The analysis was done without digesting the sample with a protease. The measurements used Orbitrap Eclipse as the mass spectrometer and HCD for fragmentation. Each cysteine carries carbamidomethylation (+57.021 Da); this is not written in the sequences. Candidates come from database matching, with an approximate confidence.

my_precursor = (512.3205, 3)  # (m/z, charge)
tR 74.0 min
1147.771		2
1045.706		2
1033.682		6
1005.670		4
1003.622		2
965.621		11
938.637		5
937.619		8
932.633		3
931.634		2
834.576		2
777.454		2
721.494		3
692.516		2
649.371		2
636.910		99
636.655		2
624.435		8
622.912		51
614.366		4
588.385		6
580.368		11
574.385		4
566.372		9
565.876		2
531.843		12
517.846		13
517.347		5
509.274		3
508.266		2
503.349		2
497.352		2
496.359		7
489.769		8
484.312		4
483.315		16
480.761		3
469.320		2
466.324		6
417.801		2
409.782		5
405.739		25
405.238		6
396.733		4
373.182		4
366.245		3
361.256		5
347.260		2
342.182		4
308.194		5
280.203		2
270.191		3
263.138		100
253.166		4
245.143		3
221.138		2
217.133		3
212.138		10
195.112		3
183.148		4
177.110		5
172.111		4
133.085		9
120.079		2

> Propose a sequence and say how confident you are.
1. IRILKPPFPPIPF: 99%

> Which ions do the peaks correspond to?
120.08 = immonium F, 195.11 = internal PP, 253.17 = b(2)-NH3, 263.14 = y(2), 270.19 = b(2), 308.19 = internal PPI, 342.18 = internal PPF, 361.26 = b(6)²⁺, 366.25 = b(3)-NH3, 409.78 = b(7)²⁺, 483.32 = b(8)²⁺, 496.36 = b(4), 531.84 = b(9)²⁺, 580.37 = b(10)²⁺, 636.91 = b(11)²⁺, 649.37 = internal PPFPPI, 965.62 = b(8)

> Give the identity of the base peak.
Peak at m/z 263.138, assigned y(2): the last 2 residues (PF), charge 1+.

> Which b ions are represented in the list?
b2, b4, b6, b7, b8, b9, b10 and b11.

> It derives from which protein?
Opiorphin prepropeptide (OPRPN, Q99935), residues 117 to 129.

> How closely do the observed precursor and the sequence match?
The theoretical value, m/z 512.3218, yields a relative error of -2.5 ppm.